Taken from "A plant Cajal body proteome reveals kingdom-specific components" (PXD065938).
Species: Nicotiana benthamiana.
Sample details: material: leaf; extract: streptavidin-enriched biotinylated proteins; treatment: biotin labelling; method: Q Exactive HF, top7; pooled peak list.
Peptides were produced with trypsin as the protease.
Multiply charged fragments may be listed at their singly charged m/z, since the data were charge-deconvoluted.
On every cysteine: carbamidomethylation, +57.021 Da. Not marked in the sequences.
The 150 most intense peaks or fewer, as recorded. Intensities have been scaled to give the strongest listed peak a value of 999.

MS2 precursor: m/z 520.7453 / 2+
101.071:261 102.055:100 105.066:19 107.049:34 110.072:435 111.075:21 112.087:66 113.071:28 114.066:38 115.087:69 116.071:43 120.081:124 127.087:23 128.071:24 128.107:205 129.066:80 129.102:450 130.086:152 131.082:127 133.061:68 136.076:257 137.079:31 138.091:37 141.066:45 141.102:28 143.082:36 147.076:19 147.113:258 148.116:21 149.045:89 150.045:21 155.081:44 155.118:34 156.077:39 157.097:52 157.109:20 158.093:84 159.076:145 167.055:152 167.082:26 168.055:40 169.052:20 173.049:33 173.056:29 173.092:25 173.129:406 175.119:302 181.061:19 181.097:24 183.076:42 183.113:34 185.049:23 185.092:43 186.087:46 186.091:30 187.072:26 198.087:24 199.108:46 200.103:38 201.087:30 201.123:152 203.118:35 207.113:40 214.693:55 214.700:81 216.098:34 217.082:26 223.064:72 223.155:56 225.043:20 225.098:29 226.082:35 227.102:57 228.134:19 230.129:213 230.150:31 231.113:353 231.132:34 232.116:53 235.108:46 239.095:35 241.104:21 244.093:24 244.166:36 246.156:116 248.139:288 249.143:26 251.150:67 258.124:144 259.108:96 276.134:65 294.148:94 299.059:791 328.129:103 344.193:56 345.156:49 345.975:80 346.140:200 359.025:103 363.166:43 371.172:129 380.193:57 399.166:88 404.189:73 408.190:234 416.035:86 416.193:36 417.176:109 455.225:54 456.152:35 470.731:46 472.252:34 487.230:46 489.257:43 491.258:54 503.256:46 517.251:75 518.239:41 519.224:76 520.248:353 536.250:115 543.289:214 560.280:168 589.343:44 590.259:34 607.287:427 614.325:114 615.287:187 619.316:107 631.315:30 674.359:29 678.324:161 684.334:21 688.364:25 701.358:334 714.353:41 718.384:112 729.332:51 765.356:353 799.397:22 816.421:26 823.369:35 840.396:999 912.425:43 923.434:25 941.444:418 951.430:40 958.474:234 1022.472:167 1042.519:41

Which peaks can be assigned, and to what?
147.113 y1
294.148 y2
408.190 y3
536.250 y4
607.287 y5
678.324 y6
765.356 y7
912.425 y8
276.134 b2
363.166 b3
129.102 y1-H2O
130.086 y1-NH3
230.150 y2-CH4SO
344.193 y3-CH4SO
472.252 y4-CH4SO
518.239 y4-H2O
543.289 y5-CH4SO
590.259 y5-NH3
614.325 y6-CH4SO
701.358 y7-CH4SO
258.124 b2-H2O
259.108 b2-NH3
345.156 b3-H2O
346.140 b3-NH3
416.193 b4-H2O
417.176 b4-NH3
487.230 b5-H2O
615.287 b6-H2O
729.332 b7-H2O
101.071 a1
248.139 a2
120.081 imm(F)
148.116 y1+i
249.143 a2+i

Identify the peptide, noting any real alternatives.
QFSAAQNM(ox)K, probability 99%

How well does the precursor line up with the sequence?
The calculated m/z is 520.7451, so the error is +0.4 ppm.

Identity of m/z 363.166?
Ion b3 is the peak at m/z 363.166: the first 3 residues (QFS), charge 1+.

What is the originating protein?
Probable phosphoinositide phosphatase SAC9 (LOC104228812, A0A1U7WZL3, Nicotiana sylvestris), residues 605 to 613 (shared; other genes: 4).

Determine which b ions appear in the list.
b2 and b3.